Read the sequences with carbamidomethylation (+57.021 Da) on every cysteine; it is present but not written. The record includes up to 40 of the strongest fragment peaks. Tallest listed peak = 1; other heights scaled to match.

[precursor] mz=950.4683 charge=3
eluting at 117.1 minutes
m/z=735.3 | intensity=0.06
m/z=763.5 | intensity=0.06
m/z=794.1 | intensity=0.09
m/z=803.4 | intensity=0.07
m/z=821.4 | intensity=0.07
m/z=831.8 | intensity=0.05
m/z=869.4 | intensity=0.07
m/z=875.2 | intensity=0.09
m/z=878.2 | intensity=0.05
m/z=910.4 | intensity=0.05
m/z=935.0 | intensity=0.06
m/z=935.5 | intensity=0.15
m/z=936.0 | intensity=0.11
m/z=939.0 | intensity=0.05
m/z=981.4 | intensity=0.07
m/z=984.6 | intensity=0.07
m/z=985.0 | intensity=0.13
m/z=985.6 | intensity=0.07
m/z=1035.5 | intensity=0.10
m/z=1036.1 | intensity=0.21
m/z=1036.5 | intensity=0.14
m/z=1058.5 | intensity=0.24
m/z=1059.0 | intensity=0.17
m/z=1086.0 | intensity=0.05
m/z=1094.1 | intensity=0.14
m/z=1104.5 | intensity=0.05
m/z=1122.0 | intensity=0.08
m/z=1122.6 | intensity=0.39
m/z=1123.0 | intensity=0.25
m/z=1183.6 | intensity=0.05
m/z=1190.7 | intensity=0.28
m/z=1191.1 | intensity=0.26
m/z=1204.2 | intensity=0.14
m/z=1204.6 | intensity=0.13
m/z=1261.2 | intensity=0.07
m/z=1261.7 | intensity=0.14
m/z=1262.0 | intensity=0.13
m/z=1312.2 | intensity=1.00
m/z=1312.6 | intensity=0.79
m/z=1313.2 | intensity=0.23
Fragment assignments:
mz,ion
1058.5,y19++
1036.1,b20++
985.0,y18++
1122.0,y21++
981.4,b9
1261.2,y23++
935.0,y17++
735.3,b7
Peptide: NITDYGAFVDLGGIDGLLHVTDMAWR (prob. 90%)
Elemental formula: C128H193N33O39S | Theoretical neutral mass: 2848.3854 Da | Precursor error: -0.8 ppm | Bond coverage: 6 of 25 | Precursor neutral mass: 2848.383 Da

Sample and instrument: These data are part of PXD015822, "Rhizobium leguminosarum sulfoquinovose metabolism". The sample derives from Rhizobium cf. leguminosarum. The study examines how Rhizobium leguminosarum metabolises sulfoquinovose by comparing whole-cell proteomes of cultures grown with and without sulfoquinovose. Five biological replicates per growth condition were analysed by label-free quantification. Recorded for this sample: material: whole cell lysate; treatment: sulfoquinovose. Protein digestion was performed with trypsin. Instrument: LTQ Orbitrap Elite; fragmentation: CID. Expect fragment mass errors of up to 0.5 m/z.